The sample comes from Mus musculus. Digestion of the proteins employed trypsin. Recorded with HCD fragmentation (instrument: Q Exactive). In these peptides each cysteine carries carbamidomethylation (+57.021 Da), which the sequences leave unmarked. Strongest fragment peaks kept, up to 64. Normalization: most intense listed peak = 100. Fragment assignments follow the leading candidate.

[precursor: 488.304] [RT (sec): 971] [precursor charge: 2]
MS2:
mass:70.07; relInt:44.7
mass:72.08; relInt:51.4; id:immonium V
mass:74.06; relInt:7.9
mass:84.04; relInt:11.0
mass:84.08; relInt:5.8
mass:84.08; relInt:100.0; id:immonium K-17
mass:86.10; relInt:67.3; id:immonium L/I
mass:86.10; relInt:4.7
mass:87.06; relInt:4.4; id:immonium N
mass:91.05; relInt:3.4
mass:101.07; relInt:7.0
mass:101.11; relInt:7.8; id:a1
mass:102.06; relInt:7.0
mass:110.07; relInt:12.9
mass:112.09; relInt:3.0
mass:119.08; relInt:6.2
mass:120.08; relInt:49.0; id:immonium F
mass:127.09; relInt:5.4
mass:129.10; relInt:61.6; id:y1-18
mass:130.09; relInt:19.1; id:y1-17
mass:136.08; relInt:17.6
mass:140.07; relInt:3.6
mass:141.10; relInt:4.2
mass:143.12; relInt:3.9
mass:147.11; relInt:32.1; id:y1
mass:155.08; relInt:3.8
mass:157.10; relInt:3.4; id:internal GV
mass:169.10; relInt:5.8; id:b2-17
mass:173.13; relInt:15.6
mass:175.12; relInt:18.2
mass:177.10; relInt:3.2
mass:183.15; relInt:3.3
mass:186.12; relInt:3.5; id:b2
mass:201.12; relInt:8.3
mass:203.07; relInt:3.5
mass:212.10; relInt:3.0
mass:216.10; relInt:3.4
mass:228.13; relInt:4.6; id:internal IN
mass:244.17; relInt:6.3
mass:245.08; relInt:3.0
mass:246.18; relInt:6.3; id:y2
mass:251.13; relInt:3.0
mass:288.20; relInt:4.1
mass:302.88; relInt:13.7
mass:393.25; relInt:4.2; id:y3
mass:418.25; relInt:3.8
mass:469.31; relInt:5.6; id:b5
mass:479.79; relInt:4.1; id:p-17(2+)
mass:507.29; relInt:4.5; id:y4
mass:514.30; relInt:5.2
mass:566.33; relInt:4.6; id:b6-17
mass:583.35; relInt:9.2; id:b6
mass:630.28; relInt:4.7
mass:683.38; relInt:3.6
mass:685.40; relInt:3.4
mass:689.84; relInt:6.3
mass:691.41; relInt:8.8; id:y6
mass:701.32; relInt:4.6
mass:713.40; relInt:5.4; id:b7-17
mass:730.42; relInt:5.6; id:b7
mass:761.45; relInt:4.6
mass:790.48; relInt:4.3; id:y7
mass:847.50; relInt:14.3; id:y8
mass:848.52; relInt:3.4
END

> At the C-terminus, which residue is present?
Lysine, written K.

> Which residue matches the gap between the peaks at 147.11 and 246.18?
Here the gap is 99.07, a match for valine (V) with its residue mass of 99.07.

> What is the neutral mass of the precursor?
974.593 Da, the result of (m/z minus 1.00728) times 2.

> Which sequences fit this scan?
{"KGVAINFVK": 0.99}

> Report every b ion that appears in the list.
b2, b5, b6 and b7.

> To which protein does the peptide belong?
Eukaryotic initiation factor 4A-III (Eif4a3, Q91VC3), residues 374 to 382; it is shared, with other genes numbering 2.

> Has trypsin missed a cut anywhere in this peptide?
No cut occurred after K1, so the count is 1.